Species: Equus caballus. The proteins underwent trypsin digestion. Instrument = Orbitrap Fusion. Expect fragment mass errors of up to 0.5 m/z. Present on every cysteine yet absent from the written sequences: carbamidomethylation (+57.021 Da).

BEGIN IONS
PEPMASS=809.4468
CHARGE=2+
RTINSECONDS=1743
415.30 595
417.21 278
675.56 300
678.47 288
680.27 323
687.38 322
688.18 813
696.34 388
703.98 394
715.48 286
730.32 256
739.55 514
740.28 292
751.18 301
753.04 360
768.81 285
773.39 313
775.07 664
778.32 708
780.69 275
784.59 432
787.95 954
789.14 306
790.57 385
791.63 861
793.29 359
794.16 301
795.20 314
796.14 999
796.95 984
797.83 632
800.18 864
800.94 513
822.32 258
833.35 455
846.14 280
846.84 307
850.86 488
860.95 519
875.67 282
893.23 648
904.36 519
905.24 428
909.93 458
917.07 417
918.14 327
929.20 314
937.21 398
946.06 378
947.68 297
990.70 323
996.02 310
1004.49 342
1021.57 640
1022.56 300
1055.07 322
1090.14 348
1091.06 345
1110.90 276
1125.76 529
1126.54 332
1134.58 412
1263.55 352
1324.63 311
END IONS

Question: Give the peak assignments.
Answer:
ion	m/z
y6	778.32
y7	893.23
y8	1021.57
y9	1134.58
y10	1263.55
y11^2	696.34
y12^2	753.04
b11	1324.63
b7-18	822.32
precursor-18^2	800.18
y8 iso1	1022.56

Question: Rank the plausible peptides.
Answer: LLQEIQDENKLFK
Certainty: very strong, 99%
Alternatives: none close

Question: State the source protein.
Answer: Kinectin 1 (KTN1, F6X680), residues 962 to 974; number of other genes with the same peptide: 1.

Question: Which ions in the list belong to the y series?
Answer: y6, y7, y8, y9, y10, y11 and y12.

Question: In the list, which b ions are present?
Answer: b11.

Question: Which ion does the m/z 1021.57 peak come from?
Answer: For m/z 1021.57, the assignment is y8: the last 8 residues (QDENKLFK), charge 1+.